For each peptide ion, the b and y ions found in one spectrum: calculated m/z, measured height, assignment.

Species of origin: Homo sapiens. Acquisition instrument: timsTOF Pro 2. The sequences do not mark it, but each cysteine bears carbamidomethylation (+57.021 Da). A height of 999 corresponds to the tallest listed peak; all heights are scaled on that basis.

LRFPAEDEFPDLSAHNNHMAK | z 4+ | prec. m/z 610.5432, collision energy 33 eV
(270.192,416) b2
(357.700,464) b6 2+
(415.214,488) b7 2+
(417.261,565) b3
(479.735,589) b8 2+
(486.249,143) y4
(505.235,535) y9 2+
(514.314,458) b4
(553.269,505) b9 2+
(561.777,476) y10 2+
(585.351,291) b5
(600.292,464) y5
(619.291,452) y11 2+
(659.309,339) b11 2+
(667.817,999) y12 2+
(714.335,719) y6
(714.393,494) b6
(741.351,505) y13 2+
(829.420,589) b7
(851.394,470) y7
(863.386,886) y15 2+
(922.431,262) y8
(958.463,839) b8
(1009.463,351) y9
(1105.531,190) b9
(1122.547,351) y10
(1237.574,268) y11
(1317.611,464) b11
(1334.627,131) y12

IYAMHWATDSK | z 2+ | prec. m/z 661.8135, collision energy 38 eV
(234.145,999) y2
(277.155,730) b2
(348.192,845) b3
(349.172,845) y3
(521.257,528) y5
(616.291,490) b5
(707.336,519) y6
(802.370,711) b6
(844.395,634) y7
(873.408,701) b7
(974.455,96) b8
(975.435,528) y8
(1046.472,903) y9
(1089.482,480) b9
(1209.536,778) y10

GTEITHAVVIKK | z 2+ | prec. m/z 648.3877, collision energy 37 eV
(288.119,599) b3
(586.429,704) y5
(639.310,590) b6
(657.466,257) y6
(710.347,999) b7
(794.525,314) y7
(809.415,599) b8
(895.572,428) y8
(908.484,314) b9
(1021.568,333) b10

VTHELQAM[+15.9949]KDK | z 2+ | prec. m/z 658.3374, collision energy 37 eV
(262.140,653) y2
(338.182,663) b3
(390.235,781) y3
(467.225,643) b4
(537.270,702) y4
(580.309,346) b5
(608.307,643) y5
(708.367,247) b6
(736.366,999) y6
(779.405,396) b7
(849.450,554) y7
(926.440,623) b8
(978.492,831) y8
(1054.535,317) b9
(1115.551,208) y9
(1216.599,267) y10

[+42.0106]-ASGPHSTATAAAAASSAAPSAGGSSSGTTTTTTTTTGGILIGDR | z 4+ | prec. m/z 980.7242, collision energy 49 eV
(290.146,506) y2
(451.259,746) y9 2+
(460.251,610) y4
(497.733,642) b11 2+
(533.252,655) b12 2+
(568.770,603) b13 2+
(573.336,661) y5
(604.289,999) b14 2+
(647.805,629) b15 2+
(686.420,58) y6
(743.441,487) y7
(751.337,260) b8
(800.462,253) y8
(852.385,545) b9
(901.510,337) y9
(923.422,435) b10
(994.459,331) b11
(1002.558,324) y10
(1065.496,169) b12
(1103.605,357) y11
(1199.091,500) y26 2+
(1204.653,240) y12
(1207.570,195) b14
(1234.609,603) y27 2+
(1270.128,467) y28 2+
(1294.602,474) b15
(1305.701,58) y13
(1381.634,58) b16
(1406.749,201) y14
(1507.796,214) y15

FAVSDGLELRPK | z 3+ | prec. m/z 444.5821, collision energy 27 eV
(400.267,480) y3
(406.753,464) y7 2+
(464.267,568) y8 2+
(507.783,999) y9 2+
(513.351,562) y4
(520.240,322) b5
(557.317,508) y10 2+
(592.835,349) y11 2+
(642.393,404) y5
(755.477,491) y6
(812.499,197) y7
(927.526,562) y8
(1014.558,306) y9

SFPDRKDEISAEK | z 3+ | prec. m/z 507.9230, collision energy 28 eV
(235.108,82) b2
(276.155,104) y2
(347.193,86) y3
(434.225,92) y4
(538.291,96) y9 2+
(547.309,52) y5
(595.804,151) y10 2+
(644.331,999) y11 2+
(676.351,88) y6
(688.328,115) b12 2+
(717.865,134) y12 2+
(791.378,52) y7
(846.410,33) b7
(975.453,12) b8
(1190.601,63) y10
(1246.606,44) b11

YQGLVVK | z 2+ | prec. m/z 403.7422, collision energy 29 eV
(246.181,701) y2
(292.129,418) b2
(345.250,751) y3
(349.151,425) b3
(458.334,475) y4
(462.235,227) b4
(515.355,999) y5
(643.414,531) y6

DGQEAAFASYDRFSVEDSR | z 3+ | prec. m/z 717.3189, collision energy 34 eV
(301.114,431) b3
(430.157,760) b4
(501.194,798) b5
(680.810,907) y11 2+
(789.863,852) y13 2+
(825.381,999) y14 2+
(860.900,513) y15 2+
(925.421,907) y16 2+

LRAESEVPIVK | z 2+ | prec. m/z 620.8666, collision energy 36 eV
(456.318,774) y4
(686.347,806) b6
(785.415,999) b7
(995.552,902) b9
(1094.620,440) b10

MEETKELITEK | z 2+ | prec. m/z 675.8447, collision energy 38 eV
(261.090,613) b2
(276.155,792) y2
(377.203,669) y3
(390.133,773) b3
(490.287,594) y4
(491.181,434) b4
(603.371,471) y5
(732.414,999) y6
(748.318,452) b6
(860.509,886) y7
(861.402,782) b7
(961.556,839) y8
(974.486,471) b8
(1075.534,500) b9
(1090.599,302) y9
(1204.577,659) b10
(1219.642,481) y10

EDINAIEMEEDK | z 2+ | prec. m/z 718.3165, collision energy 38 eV
(245.077,436) b2
(358.161,428) b3
(520.225,793) y4
(543.241,523) b5
(651.265,999) y5
(656.325,619) b6
(780.308,412) y6
(893.392,729) y7
(916.408,317) b8
(964.429,491) y8
(1078.472,555) y9
(1191.556,380) y10
(1306.583,412) y11